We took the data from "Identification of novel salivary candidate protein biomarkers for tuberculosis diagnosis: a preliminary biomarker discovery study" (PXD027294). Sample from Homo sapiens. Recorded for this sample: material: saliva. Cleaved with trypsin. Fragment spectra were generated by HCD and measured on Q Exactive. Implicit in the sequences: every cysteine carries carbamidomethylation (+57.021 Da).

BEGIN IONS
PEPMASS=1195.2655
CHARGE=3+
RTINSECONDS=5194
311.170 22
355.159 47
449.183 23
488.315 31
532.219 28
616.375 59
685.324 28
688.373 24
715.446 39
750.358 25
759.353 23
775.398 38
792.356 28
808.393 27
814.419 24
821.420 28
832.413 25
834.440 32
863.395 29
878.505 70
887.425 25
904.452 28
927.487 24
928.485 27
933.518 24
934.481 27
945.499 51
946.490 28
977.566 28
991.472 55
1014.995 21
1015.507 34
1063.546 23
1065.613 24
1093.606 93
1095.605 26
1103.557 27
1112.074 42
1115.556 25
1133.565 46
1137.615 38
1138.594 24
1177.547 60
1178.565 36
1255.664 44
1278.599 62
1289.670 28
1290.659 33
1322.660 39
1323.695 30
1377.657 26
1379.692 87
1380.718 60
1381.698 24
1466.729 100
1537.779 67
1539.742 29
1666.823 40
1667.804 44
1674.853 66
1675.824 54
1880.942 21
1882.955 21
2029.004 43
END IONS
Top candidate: LVFQQDTLPNVPGMYTLEASGQGCVYVQTVLR
ID confidence: probable
Lower-ranked matches: none found
PTMs: only the fixed ones; Elemental formula: C159H251N41O49S2; Monoisotopic mass: 3582.7851 Da; Precursor mass error: -2.9 ppm; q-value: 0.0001; Organism: Homo sapiens; Observed mass: 3582.775 Da; Order not shown by the fragments: L1-T7, P9-V11, P12-Y15, T16-L17, Q22-G23, T29-R32
Identified fragments: {"488.315": "y4", "616.375": "y5", "715.446": "y6", "878.505": "y7", "977.566": "y8", "1137.615": "y9", "1322.660": "y11", "1379.692": "y12", "1466.729": "y13", "1537.779": "y14", "1666.823": "y15", "1880.942": "y17", "832.413": "b7", "945.499": "b8", "1255.664": "b11", "1539.742": "y28-H2O^2", "814.419": "b7-H2O", "927.487": "b8-H2O", "928.485": "b8-NH3", "1138.594": "b10-H2O", "2029.004": "b18-H2O", "311.170": "int PNV", "449.183": "int PGMY"}